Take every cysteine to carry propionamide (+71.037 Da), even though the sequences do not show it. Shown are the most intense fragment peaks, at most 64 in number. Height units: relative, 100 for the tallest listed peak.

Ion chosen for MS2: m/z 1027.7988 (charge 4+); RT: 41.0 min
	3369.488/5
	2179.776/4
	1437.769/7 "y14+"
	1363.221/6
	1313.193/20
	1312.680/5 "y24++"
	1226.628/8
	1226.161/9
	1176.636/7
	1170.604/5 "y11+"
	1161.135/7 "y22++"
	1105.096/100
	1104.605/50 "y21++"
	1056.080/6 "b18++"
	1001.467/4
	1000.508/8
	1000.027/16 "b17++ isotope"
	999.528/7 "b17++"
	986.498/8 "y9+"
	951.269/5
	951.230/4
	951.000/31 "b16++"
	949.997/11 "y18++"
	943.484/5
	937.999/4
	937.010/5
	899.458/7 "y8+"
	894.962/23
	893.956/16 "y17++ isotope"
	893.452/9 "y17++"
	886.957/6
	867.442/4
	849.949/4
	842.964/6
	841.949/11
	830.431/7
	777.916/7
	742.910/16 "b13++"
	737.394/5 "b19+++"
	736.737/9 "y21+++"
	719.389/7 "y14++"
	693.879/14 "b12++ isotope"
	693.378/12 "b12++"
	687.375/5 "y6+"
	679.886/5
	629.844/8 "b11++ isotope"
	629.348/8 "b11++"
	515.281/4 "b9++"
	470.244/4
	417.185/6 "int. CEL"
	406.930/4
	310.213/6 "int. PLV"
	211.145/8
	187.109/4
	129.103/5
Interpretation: KPPIIDHEVIDQVCELPLVISSCPLGAISPDKTPEGR, probability 0.90
Mods: only the fixed ones | Precursor error: +6.7 ppm | Matched intensity: 50% | Backbone bonds with an ion: 15 of 36 | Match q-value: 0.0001 | Precursor neutral mass: 4107.166 Da | Order taken from the database: K1-V9, I10-D11, C14-E15, S21-C23, P24-G26, A27-I28, P30-D31, K32-R37

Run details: Sample origin: Desulfofundulus sp. TPOSR. Sample details: strain: TPOSR (DSM 110707); genome: GCF_011393055.1; material: cells; treatment: lactate (20 mM) as electron donor; time: mid-exponential phase. The proteins were cleaved with trypsin. Which instrument and fragmentation? Orbitrap Exploris 480 and HCD.